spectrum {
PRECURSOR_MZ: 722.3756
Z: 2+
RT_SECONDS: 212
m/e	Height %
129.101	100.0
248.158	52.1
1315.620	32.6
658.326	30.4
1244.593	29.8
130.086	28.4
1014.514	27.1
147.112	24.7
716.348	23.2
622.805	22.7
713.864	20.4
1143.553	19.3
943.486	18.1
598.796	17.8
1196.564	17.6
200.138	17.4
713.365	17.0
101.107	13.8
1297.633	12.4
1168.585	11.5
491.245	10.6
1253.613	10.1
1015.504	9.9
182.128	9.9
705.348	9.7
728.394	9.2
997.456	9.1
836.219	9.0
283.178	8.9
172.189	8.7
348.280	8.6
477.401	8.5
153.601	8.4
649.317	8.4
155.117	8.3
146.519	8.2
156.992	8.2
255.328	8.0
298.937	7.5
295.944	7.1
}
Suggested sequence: KATEAARPQGGETK
Match probability: 0.99
Molecular formula: C59H102N20O22
Species: Nitrospira moscoviensis
Neutral mass: 1442.737 Da
Order not shown by the fragments: A6-R7, P8-Q9, G10-E12
Peak annotations:
- y1-H2O, 129.101
- y2, 248.158
- y13, 1315.620
- y13^2, 658.326
- y12, 1244.593
- y1-NH3, 130.086
- y10, 1014.514
- y1, 147.112
- y7, 716.348
- y12^2, 622.805
- precursor-NH3^2, 713.864
- y11, 1143.553
- y9, 943.486
- b12^2, 598.796
- b12, 1196.564
- b2, 200.138
- precursor-H2O^2, 713.365
- a1, 101.107
- b13, 1297.633
- a12, 1168.585
- y5, 491.245
- b2-H2O, 182.128
- b7, 728.394
- b3-H2O, 283.178
- b13^2, 649.317

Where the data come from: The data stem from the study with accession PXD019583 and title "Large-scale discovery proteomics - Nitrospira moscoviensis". Species sampled: Nitrospira moscoviensis. Sample details: run type: fraction series; strain: M-1; genome: NZ_CP011801.1; material: cells; medium: NOB mineral salts medium with nitrite; setting: membrane bioreactor, steady state; extract: soluble protein fraction, high pH reversed-phase fractionated; fraction: high pH fraction 1. Digestion was done with trypsin. Mass spectrometer used: Q Exactive.